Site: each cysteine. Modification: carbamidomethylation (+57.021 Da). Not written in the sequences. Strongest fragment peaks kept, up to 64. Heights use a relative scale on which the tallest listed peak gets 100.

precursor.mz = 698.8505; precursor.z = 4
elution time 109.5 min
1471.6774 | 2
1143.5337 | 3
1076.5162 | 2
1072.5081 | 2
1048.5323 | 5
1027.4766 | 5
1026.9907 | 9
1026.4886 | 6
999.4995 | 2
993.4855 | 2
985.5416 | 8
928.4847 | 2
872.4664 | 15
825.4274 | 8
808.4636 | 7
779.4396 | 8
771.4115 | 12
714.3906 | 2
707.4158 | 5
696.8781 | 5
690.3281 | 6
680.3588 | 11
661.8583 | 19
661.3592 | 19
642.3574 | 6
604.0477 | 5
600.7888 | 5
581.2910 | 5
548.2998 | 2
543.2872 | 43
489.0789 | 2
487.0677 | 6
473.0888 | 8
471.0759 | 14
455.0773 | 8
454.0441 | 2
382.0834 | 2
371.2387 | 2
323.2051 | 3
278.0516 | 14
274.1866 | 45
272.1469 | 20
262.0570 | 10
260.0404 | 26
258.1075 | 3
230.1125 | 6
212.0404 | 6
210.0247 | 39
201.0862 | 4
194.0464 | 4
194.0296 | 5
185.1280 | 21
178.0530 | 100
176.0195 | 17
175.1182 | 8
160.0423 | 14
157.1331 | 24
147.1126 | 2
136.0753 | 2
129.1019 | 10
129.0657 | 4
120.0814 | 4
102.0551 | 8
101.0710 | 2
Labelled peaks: 175.1182 is y1 +R, 274.1866 is y2 +V, 543.2872 is y5 +PGD, 272.1469 is y5^2, 642.3574 is y6 +V, 999.4995 is y9 +EEV, 661.3592 is y12^2 +PPK, 696.8781 is y13^2 +A, 825.4274 is y16^2 +GAE, 185.1280 is b2 +AL, 1072.5081 is b10, 1143.5337 is b11 +A, 600.7888 is b12^2 +G, 1471.6774 is b15 +AEA, 1026.4886 is b20^2, 157.1331 is a2, 258.1075 is EAG internal, 323.2051 is PPK internal, 581.2910 is PPKEE internal, 680.3588 is PPKEEV internal, 102.0551 is immonium E, 661.8583 is y12^2 iso1, 1026.9907 is b20^2 iso1
Candidate: ALDTLKGDEEAGAEAPPKEEVVPGDVR (prob. 90%)
Modifications: none; Elemental formula: C119H194N32O45; Calculated monoisotopic mass: 2791.3876 Da; Precursor mass error: -5.3 ppm; Intensity explained: 41%; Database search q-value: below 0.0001; Residues the ladder does not order: A1-L2, D3-E10, A13-E14, P16-K18, P23-D25

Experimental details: The study covers Homo sapiens and Mus musculus. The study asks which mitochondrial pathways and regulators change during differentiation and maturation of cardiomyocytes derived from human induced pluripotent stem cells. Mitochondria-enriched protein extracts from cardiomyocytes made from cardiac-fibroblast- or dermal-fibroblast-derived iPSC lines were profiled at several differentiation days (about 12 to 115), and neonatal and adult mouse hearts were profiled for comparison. Isolated mitochondria lysed in 4% SDS Tris buffer; 15 µg protein run on SDS-PAGE, whole lane excised, in-gel trypsin digestion, C18 desalting; LC-MS/MS on Q Exactive. Sample details: material: iPSC-derived cardiomyocytes; time: day 105 of differentiation; extract: mitochondria-enriched protein extract. Proteins were proteolysed with trypsin. MS instrument: Q Exactive.